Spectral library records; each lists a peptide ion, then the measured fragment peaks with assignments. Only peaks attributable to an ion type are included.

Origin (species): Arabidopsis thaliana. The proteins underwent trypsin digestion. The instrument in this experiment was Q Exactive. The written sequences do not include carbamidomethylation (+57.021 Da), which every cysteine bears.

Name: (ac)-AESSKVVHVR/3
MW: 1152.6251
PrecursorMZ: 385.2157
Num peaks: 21
84.045 36 E-H2O immonium
84.081 63 K-NH3 immonium
86.061 55 a_1
102.056 95 E immonium
110.072 35 H immonium
114.055 100 b_1
175.120 74 y_1
206.127 27 y_3++
243.098 12 b_2
274.188 28 y_2
304.519 12 y_8+++
369.244 28 y_6++
402.236 11 internal SSKV
411.248 73 y_3
412.760 34 y_7++
456.275 84 y_8++
510.315 92 y_4
511.792 56 y_9-H2O++
520.798 39 y_9++
609.385 94 y_5
824.516 10 y_7
Confidence: 99%

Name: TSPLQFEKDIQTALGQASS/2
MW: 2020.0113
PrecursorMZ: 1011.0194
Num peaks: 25
242.151 18 internal ALG
257.125 59 internal GQA
264.119 19 y_3
268.131 20 b_3-H2O
299.171 43 internal LGQ
339.204 65 internal PLQ
392.178 18 y_4
449.198 21 y_5
527.280 34 b_5
544.278 19 y_6-H2O
562.282 24 y_6
685.855 24 b_12-H2O++
694.863 21 b_12++
721.371 53 b_13-H2O++
730.382 29 b_13++
734.361 18 y_8
914.974 23 b_17++
915.470 42 b_17++ iso1
1002.484 23 precursor-NH3++
1046.525 27 b_9
1159.601 41 b_10
1287.680 100 b_11
1441.736 22 b_13-H2O
1459.755 25 b_13
1572.845 33 b_14
Confidence: 90%

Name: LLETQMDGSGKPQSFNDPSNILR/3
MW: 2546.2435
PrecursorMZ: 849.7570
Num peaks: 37
175.119 9 y_1
186.124 11 internal GK
199.181 62 a_2
213.087 6 internal DP
215.140 4 internal LE-CO
226.119 6 internal PQ
227.176 41 b_2
230.114 9 internal TQ
243.134 5 internal LE
341.146 12 internal ETQ-H2O
356.218 11 b_3
359.156 5 internal ETQ
457.267 8 b_4
567.315 4 b_5-H2O
585.329 3 b_5
689.290 6 internal PQSFND
694.357 12 y_12++
699.417 100 y_6
786.907 4 y_14++
814.449 8 y_7
830.423 7 y_15++
831.398 3 b_7
858.936 24 y_16++
907.938 7 y_17-NH3++
916.456 23 y_17++
928.484 12 y_8
981.975 33 y_18++
1037.495 12 y_19-NH3++
1046.010 15 y_19++
1075.554 7 y_9
1088.020 5 y_20-NH3++
1096.529 23 y_20++
1152.043 12 y_21-H2O++
1161.045 13 y_21++
1162.592 13 y_10
1290.666 3 y_11
1387.701 69 y_12
Confidence: 99%

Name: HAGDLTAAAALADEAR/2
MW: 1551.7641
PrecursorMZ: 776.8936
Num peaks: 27
110.072 82 H immonium
175.119 16 y_1
181.109 36 a_2
209.104 100 b_2
215.139 8 internal LT
244.094 6 internal AGD
246.156 21 y_2
357.177 9 internal AGDL
375.200 24 y_3
381.153 41 b_4
466.240 11 a_5
494.238 19 b_5
561.260 15 y_5
577.280 10 b_6-H2O
666.322 8 b_7
674.348 8 y_6
737.354 10 b_8
745.388 8 y_7
767.886 45 precursor-H2O++
816.428 15 y_8
879.427 11 b_10
887.462 30 y_9
958.487 32 y_10
1059.546 35 y_11
1172.631 26 y_12
1344.684 78 y_14
1415.713 28 y_15
Confidence: 99%

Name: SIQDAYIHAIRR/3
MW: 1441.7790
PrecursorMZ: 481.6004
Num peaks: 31
101.072 6 Q immonium
110.072 3 H immonium
112.087 2 R-NH3 immonium
136.076 7 Y immonium
157.109 2 y_1-H2O
173.129 100 a_2
175.119 14 y_1
201.124 12 b_2
244.093 3 internal QD
315.130 4 internal QDA
318.191 2 y_5-NH3++
326.704 6 y_5++
350.135 2 internal DAY
383.246 7 y_6++
444.305 1 y_3
464.778 8 y_7++
478.195 2 internal QDAY
491.783 3 y_8-NH3++
498.312 2 y_4-NH3
500.297 43 y_8++
515.343 3 y_4
549.299 3 y_9-NH3++
557.811 32 y_9++
612.835 12 y_10-H2O++
613.329 37 y_10-NH3++
621.840 90 y_10++
635.375 5 y_5-NH3
652.401 4 y_5
678.386 1 y_11++
748.456 2 y_6-NH3
765.485 1 y_6
Confidence: 99%